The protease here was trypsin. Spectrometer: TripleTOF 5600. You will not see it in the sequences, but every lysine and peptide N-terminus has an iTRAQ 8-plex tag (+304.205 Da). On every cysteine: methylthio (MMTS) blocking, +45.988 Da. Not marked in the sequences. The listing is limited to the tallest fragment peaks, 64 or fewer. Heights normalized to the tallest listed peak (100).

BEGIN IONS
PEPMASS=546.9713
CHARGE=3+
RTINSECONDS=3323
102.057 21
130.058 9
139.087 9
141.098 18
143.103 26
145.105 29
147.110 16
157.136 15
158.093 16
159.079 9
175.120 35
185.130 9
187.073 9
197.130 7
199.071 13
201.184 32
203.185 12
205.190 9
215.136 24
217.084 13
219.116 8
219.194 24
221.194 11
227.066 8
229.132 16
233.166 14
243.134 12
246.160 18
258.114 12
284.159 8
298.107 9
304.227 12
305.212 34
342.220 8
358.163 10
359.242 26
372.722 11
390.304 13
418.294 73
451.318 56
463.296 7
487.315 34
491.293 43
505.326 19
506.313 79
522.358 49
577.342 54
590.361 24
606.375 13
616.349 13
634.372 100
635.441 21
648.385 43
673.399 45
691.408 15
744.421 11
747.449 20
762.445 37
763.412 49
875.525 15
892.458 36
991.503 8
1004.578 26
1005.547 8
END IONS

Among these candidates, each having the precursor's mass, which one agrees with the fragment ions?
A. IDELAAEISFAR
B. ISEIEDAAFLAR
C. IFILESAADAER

B = ISEIEDAAFLAR.

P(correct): 99%
Annotation: {"b3": 634.372, "y4": 506.313, "b1": 418.294, "y5": 577.342, "y7": 763.412, "y6": 648.385, "y8": 892.458, "y1": 175.120, "cleaved tag": 305.212, "b2-H2O": 487.315, "y3": 359.242, "E immonium": 102.057, "b4": 747.449, "b2": 505.326, "y2": 246.160, "y2-NH3": 229.132, "y1-NH3": 158.093, "LA-CO internal": 157.136, "a3": 606.375, "b3-H2O": 616.349, "SE internal": 217.084, "SE-H2O internal": 199.071, "a1": 390.304, "EI internal": 243.134, "IED internal": 358.163, "DA-CO internal": 159.079, "DA internal": 187.073, "LA internal": 185.130, "y9": 1005.547, "y3-NH3": 342.220}